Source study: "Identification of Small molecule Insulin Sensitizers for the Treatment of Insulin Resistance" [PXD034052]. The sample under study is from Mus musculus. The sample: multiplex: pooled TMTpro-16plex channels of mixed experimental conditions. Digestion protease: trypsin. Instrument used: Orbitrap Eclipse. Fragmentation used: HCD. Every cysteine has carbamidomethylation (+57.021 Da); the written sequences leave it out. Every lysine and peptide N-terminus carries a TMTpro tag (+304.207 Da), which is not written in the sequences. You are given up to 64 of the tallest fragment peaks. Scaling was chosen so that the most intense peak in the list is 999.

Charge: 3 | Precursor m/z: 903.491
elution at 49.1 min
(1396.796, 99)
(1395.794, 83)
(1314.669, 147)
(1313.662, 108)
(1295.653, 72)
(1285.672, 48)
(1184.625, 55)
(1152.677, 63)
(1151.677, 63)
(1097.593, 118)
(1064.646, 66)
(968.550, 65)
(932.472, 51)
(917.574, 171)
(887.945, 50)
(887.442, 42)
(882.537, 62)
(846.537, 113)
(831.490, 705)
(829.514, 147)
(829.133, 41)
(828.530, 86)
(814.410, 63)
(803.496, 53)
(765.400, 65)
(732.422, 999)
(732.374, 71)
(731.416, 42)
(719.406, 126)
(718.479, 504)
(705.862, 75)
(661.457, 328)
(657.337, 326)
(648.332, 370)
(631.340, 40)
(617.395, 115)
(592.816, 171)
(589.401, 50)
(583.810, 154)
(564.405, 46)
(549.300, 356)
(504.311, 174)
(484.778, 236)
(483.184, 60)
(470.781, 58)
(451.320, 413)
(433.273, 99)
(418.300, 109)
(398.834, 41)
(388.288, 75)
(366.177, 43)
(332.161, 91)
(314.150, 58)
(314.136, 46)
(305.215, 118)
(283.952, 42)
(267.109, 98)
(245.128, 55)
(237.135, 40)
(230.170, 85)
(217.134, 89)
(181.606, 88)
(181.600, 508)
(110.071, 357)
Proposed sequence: GAALDVHESEPFSFAQGPLK, probability 99%
Molecular formula: C111[13C]14H192N26[15N]4O36; Explained intensity: 82%; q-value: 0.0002; Precursor neutral mass: 2707.451 Da
Peak assignments: 110.071 is immonium H; 217.134 is int. PF-CO; 237.135 is int. VH; 245.128 is int. PF; 267.109 is int. HE; 305.215 is tag ion; 314.136 is int. SEP; 314.150 is int. PFS-H2O; 332.161 is int. PFS; 366.177 is int. VHE; 433.273 is b2; 451.320 is y1; 483.184 is int. HESE; 484.778 is b7++; 504.311 is b3; 549.300 is b8++; 564.405 is y2; 583.810 is b9-H2O++; 589.401 is a4; 592.816 is b9++; 617.395 is b4; 648.332 is b10-H2O++; 657.337 is b10++; 661.457 is y3; 705.862 is b11++; 718.479 is y4; 732.422 is b5; 803.496 is a6; 829.514 is y5-NH3; 831.490 is b6; 846.537 is y5; 887.442 is b14-H2O++; 887.945 is b14-H2O++ 13C; 917.574 is y6; 968.550 is b7; 1064.646 is y7; 1097.593 is b8; 1151.677 is y8; 1152.677 is y8 13C; 1184.625 is b9; 1285.672 is a10; 1295.653 is b10-H2O; 1313.662 is b10; 1314.669 is b10 13C; 1395.794 is y10; 1396.796 is y10 13C